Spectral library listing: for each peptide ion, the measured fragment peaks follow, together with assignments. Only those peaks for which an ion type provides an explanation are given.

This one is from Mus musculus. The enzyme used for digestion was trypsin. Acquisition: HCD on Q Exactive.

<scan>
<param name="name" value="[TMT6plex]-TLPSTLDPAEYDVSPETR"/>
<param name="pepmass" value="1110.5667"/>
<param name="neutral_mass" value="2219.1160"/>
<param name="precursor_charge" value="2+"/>
<m_z>112.087 141.102 158.092 167.082 169.097 175.119 185.092 199.108 227.103 230.170 259.140 276.167 298.140 303.223 328.151 331.218 416.307 426.291 444.302 485.236 502.262 514.251 572.266 576.230 589.294 628.386 670.352 688.362 701.438 711.425 729.435 803.390 814.524 842.519 939.534 957.545 966.453 1246.568 1263.585 1264.589 1776.815</m_z>
<abundance>0.02 0.03 0.04 0.04 0.04 0.12 0.05 0.03 0.05 0.58 0.03 0.32 0.05 0.30 0.02 1.00 0.27 0.14 0.58 0.11 0.10 0.07 0.03 0.05 0.07 0.07 0.03 0.41 0.03 0.02 0.07 0.03 0.03 0.04 0.02 0.31 0.08 0.04 0.40 0.43 0.03</abundance>
<label>"R-NH3 immonium" "PA-CO internal" "y1-NH3" "PS-H2O internal" "PA internal" "y1" "PS internal" "PE-CO internal" "PE internal" "cleaved tag" "y2-NH3" "y2" "PAE internal" "a1" "PET internal" "b1" "a2" "b2-H2O" "b2" "y4-NH3" "y4" "PSTLD internal" "y5-NH3" "PAEYD internal" "y5" "b4" "y6-H2O" "y6" "a5" "b5-H2O" "b5" "y7" "a6" "b6" "b7-H2O" "b7" "y8" "y11-NH3" "y11" "y11 isotope" "y16"</label>
</scan>
Certainty: high

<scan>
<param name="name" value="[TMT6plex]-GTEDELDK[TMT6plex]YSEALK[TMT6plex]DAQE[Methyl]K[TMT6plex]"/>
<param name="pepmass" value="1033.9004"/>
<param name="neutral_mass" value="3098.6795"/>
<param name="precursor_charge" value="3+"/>
<m_z>136.076 230.170 287.192 376.276 388.239 517.281 519.334 632.309 647.392 687.928 718.430 761.352 815.441 833.458 863.432 989.463 1027.897 1056.120 1234.695</m_z>
<abundance>0.09 1.00 0.07 0.20 0.06 0.08 0.13 0.40 0.06 0.08 0.47 0.09 0.05 0.13 0.07 0.32 0.06 0.18 0.05</abundance>
<label>"Y immonium" "cleaved tag" "b1" "y1" "b2" "b3" "y2" "b4" "y3" "y8++" "y4" "b5" "y5-H2O" "y5" "b11++" "b7" "prec-H2O+++" "y12++" "y15++"</label>
</scan>
Certainty: fairly high